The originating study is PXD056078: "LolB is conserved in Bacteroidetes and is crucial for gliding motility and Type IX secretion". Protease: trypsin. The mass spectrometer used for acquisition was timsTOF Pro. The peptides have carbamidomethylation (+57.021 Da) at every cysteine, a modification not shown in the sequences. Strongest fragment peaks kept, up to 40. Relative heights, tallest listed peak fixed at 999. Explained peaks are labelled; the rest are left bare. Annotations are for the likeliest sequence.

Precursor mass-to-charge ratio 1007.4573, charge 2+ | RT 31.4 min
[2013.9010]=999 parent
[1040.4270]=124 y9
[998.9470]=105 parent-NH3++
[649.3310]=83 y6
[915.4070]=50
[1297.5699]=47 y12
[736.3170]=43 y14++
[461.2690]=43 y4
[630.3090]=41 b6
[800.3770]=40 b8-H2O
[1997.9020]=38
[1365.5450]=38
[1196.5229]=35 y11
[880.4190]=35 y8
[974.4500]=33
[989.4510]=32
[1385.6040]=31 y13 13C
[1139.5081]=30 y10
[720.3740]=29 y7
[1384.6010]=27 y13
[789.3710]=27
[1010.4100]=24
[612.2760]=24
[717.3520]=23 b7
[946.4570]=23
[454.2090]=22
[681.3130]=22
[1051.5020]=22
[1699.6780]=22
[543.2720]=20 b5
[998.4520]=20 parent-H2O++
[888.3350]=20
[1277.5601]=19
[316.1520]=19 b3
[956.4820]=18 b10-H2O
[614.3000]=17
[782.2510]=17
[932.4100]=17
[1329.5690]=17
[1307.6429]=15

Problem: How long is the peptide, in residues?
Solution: 19 residues long.

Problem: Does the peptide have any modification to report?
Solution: The answer is no.

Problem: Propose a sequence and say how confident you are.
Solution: SVELNSSTGVCCAGMNSLK
Reliability: secure